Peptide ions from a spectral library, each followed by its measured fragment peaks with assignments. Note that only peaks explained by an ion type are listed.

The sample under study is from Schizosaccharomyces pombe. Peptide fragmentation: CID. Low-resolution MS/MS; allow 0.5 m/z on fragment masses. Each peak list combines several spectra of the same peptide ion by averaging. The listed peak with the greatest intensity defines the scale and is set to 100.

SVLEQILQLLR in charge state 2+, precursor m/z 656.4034
288.20   46 "y2+",
300.30   3 "b3+",
321.80   8 "y5++",
401.30   48 "y3+",
429.30   7 "b4+",
511.30   7 "y4-H2O+",
529.40   95 "y4+",
539.30   12 "b5-H2O+",
563.30   28 "y9++",
670.40   7 "b6+",
755.50   35 "y6+",
765.40   31 "b7-H2O+",
766.30   12 "b7-H2O+ M+1",
783.30   40 "b7+",
883.60   27 "y7+",
995.70   2 "y8-NH3+",
1012.60   16 "y8+",
1013.70   5 "y8+ M+1",
1024.40   65 "b9+",
1025.50   16 "b9+ M+1",
1120.70   20 "b10-NH3+",
1125.50   9 "y9+",
1137.50   100 "b10+",
1138.50   45 "b10+ M+1"
Probability correct: 0.99

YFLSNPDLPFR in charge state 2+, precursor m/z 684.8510
283.20   13 "a2+",
311.10   16 "b2+",
419.30   43 "y3+",
420.40   6 "y3+ M+1",
424.10   6 "b3+",
529.70   8 "y9++",
532.40   20 "y4+",
597.30   6 "a5+",
625.20   25 "b5+",
626.30   7 "b5+ M+1",
676.00   22 "parent-H2O++",
744.40   100 "y6+",
745.40   21 "y6+ M+1",
820.40   9 "b7-NH3+",
837.20   7 "b7+",
858.40   22 "y7+",
859.40   6 "y7+ M+1",
932.40   8 "b8-H2O+",
945.40   35 "y8+",
946.50   8 "y8+ M+1",
950.40   16 "b8+",
1058.50   28 "y9+",
1059.50   10 "y9+ M+1"
Probability correct: 0.99